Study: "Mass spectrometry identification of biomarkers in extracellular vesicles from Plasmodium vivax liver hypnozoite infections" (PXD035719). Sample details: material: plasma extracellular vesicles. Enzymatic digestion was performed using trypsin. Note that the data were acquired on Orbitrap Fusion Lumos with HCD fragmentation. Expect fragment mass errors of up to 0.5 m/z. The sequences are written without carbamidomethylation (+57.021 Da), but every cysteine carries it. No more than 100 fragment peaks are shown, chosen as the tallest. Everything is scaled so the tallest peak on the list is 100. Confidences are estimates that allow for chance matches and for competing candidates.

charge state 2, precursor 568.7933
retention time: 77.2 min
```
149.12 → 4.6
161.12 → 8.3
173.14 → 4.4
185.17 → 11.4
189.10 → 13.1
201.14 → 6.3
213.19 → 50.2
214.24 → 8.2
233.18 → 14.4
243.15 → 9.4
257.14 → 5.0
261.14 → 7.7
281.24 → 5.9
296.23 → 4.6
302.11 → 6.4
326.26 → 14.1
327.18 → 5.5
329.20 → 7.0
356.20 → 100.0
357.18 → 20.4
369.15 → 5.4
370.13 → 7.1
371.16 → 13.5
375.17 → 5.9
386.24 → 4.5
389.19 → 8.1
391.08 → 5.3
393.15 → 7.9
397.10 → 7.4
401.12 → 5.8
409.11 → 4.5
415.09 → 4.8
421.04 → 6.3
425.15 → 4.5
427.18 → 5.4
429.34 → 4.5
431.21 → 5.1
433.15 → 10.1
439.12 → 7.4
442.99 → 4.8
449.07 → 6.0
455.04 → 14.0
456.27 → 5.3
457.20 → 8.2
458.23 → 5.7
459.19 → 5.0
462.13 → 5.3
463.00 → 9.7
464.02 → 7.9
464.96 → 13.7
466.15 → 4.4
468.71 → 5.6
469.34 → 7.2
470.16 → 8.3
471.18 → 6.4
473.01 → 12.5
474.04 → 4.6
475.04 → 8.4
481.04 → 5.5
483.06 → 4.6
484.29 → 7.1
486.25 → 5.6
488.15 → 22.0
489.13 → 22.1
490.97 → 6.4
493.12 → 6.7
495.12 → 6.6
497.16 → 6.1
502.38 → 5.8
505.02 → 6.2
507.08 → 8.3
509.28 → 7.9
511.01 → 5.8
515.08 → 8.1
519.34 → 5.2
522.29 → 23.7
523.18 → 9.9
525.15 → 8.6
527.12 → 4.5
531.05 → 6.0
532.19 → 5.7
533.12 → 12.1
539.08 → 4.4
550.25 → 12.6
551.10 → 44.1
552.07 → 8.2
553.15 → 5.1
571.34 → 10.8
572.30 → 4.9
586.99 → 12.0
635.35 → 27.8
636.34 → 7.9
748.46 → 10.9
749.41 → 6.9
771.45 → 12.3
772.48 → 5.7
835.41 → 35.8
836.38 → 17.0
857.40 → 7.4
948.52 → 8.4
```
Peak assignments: 393.15 y3; 522.29 y4; 635.35 y5; 748.46 y6; 835.41 y7; 948.52 y8; 475.04 y8²⁺; 189.10 b2; 302.11 b3; 389.19 b4; 502.38 b5; 375.17 y3-H2O; 371.16 b4-H2O; 484.29 b5-H2O; 161.12 a2; 523.18 y4+i; 636.34 y5+i; 836.38 y7+i
Putative peptide: GMISLLEAM[Oxidation]R, 0.99
Elemental formula: C47H85N13O15S2 | Error: -0.8 ppm | Intensity explained: 22% | Bonds covered: 6 of 9 | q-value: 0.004 | Measured neutral mass: 1135.572 Da | Order taken from the database: G1-M2, A8-R10